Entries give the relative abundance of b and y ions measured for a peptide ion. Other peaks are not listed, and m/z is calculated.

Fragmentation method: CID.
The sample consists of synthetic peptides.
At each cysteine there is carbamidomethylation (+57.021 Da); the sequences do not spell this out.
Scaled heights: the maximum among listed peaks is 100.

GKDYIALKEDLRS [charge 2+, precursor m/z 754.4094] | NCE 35
262.151 ... 1 = y2
301.151 ... 5 = b3
375.235 ... 95 = y3
430.745 ... 1 = y7 2+
445.261 ... 1 = b8 2+
464.214 ... 7 = b4
466.264 ... 2 = y8 2+
490.262 ... 10 = y4
522.806 ... 1 = y9 2+
567.295 ... 1 = b10 2+
577.298 ... 12 = b5
604.338 ... 19 = y10 2+
619.305 ... 25 = y5
648.335 ... 12 = b6
661.851 ... 17 = y11 2+
701.888 ... 44 = b12 2+
725.899 ... 1 = y12 2+
747.400 ... 12 = y6
761.419 ... 13 = b7
860.484 ... 35 = y7
889.514 ... 10 = b8
931.521 ... 72 = y8
1018.557 ... 6 = b9
1044.605 ... 21 = y9
1133.584 ... 100 = b10
1207.668 ... 13 = y10
1246.668 ... 2 = b11
1322.695 ... 5 = y11
1402.769 ... 1 = b12

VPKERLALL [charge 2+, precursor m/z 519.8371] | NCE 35
197.128 ... 5 = b2
245.186 ... 3 = y2
293.208 ... 1 = y5 2+
316.223 ... 1 = y3
325.223 ... 1 = b3
362.229 ... 2 = b6 2+
397.748 ... 9 = b7 2+
421.777 ... 39 = y7 2+
429.307 ... 1 = y4
454.266 ... 51 = b4
454.290 ... 51 = b8 2+
470.303 ... 100 = y8 2+
585.408 ... 4 = y5
610.367 ... 1 = b5
714.451 ... 9 = y6
723.451 ... 1 = b6
794.488 ... 5 = b7
842.546 ... 11 = y7
907.572 ... 3 = b8
939.599 ... 2 = y8

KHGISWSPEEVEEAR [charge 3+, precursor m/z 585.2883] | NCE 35
175.119 ... 2 = y1
188.103 ... 1 = y3 2+
246.156 ... 9 = y2
262.153 ... 1 = b5 2+
266.161 ... 1 = b2
302.158 ... 3 = y5 2+
323.183 ... 1 = b3
355.193 ... 1 = b6 2+
366.680 ... 2 = y6 2+
375.199 ... 9 = y3
398.709 ... 10 = b7 2+
431.201 ... 1 = y7 2+
436.267 ... 5 = b4
447.235 ... 3 = b8 2+
479.727 ... 100 = y8 2+
504.241 ... 32 = y4
511.756 ... 25 = b9 2+
523.243 ... 19 = y9 2+
523.299 ... 19 = b5
576.278 ... 22 = b10 2+
603.310 ... 21 = y5
616.283 ... 4 = y10 2+
625.812 ... 34 = b11 2+
659.799 ... 5 = y11 2+
690.333 ... 14 = b12 2+
709.378 ... 8 = b6
716.341 ... 2 = y12 2+
732.352 ... 21 = y6
744.852 ... 3 = y13 2+
754.854 ... 18 = b13 2+
790.373 ... 3 = b14 2+
796.410 ... 39 = b7
813.381 ... 7 = y14 2+
861.395 ... 6 = y7
893.463 ... 1 = b8
958.448 ... 19 = y8
1022.505 ... 3 = b9
1045.480 ... 4 = y9
1151.548 ... 1 = b10
1231.559 ... 1 = y10
1250.616 ... 1 = b11

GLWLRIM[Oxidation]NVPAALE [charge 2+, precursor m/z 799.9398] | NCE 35
261.145 ... 2 = y2
332.182 ... 3 = y3
357.192 ... 1 = b3
403.219 ... 1 = y4
443.752 ... 1 = b7 2+
470.276 ... 1 = b4
500.271 ... 71 = y5
550.308 ... 1 = b9 2+
565.305 ... 1 = y10 2+
599.340 ... 5 = y6
621.847 ... 2 = y11 2+
626.377 ... 7 = b5
634.353 ... 6 = b11 2+
669.871 ... 24 = b12 2+
713.383 ... 10 = y7
714.887 ... 5 = y12 2+
726.413 ... 89 = b13 2+
739.461 ... 7 = b6
771.429 ... 3 = y13 2+
860.418 ... 4 = y8
886.497 ... 5 = b7
973.502 ... 8 = y9
1000.540 ... 3 = b8
1099.608 ... 100 = b9
1129.603 ... 4 = y10
1196.661 ... 1 = b10
1242.688 ... 2 = y11
1267.698 ... 9 = b11
1338.735 ... 7 = b12
1451.819 ... 1 = b13

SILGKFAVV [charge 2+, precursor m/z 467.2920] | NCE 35
201.123 ... 35 = b2
217.155 ... 4 = y2
250.166 ... 1 = b5 2+
282.181 ... 1 = y5 2+
288.192 ... 1 = y3
310.692 ... 1 = y6 2+
314.207 ... 13 = b3
359.218 ... 2 = b7 2+
367.234 ... 13 = y7 2+
371.229 ... 2 = b4
408.753 ... 24 = b8 2+
423.776 ... 2 = y8 2+
435.260 ... 3 = y4
499.324 ... 3 = b5
563.355 ... 2 = y5
620.377 ... 29 = y6
646.392 ... 1 = b6
717.429 ... 10 = b7
733.461 ... 100 = y7
816.498 ... 50 = b8
846.545 ... 1 = y8